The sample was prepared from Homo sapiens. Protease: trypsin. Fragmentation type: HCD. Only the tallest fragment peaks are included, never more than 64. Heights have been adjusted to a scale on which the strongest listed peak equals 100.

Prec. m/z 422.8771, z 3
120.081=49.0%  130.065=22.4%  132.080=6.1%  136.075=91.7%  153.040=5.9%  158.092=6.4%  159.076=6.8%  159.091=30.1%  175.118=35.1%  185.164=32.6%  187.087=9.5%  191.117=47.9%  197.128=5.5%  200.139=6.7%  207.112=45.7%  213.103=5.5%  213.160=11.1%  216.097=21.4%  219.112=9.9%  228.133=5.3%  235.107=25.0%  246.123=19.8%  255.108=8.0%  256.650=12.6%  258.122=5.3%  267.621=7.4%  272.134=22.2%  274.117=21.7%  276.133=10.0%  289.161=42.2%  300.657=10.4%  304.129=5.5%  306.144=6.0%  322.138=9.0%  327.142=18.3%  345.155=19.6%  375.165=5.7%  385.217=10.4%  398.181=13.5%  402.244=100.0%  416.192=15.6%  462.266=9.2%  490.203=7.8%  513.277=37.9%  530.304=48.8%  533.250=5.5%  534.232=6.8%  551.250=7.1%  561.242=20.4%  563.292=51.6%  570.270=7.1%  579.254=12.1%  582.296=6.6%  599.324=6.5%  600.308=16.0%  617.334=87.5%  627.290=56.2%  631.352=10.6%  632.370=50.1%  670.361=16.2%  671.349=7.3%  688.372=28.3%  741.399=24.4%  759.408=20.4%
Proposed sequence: YASWAASQINR
Assignment confidence: 99%
PTMs: none
Precursor error: -4.6 ppm
Matched intensity: 65%
Order not shown by the fragments: Y1-A2
Annotation:
  136.075 imm Y
  158.092 y(1)-NH3+
  159.076 internal AS
  159.091 imm W
  175.118 y(1)+
  200.139 internal IN-CO
  207.112 a(2)+
  216.097 internal SQ
  228.133 internal IN
  235.107 b(2)+
  246.123 internal SW-CO
  258.122 internal WA
  272.134 y(2)-NH3+
  274.117 internal SW
  289.161 y(2)+
  300.657 y(5)-NH3++
  304.129 b(3)-H2O+
  322.138 b(3)+
  327.142 internal ASW-H2O
  345.155 internal ASW
  385.217 y(3)-NH3+
  402.244 y(3)+
  416.192 internal ASWA
  490.203 b(4)-H2O+
  513.277 y(4)-NH3+
  530.304 y(4)+
  561.242 b(5)-H2O+
  579.254 b(5)+
  599.324 y(5)-H2O+
  600.308 y(5)-NH3+
  617.334 y(5)+
  670.361 y(6)-H2O+
  671.349 y(6)-NH3+
  688.372 y(6)+
  741.399 y(7)-H2O+
  759.408 y(7)+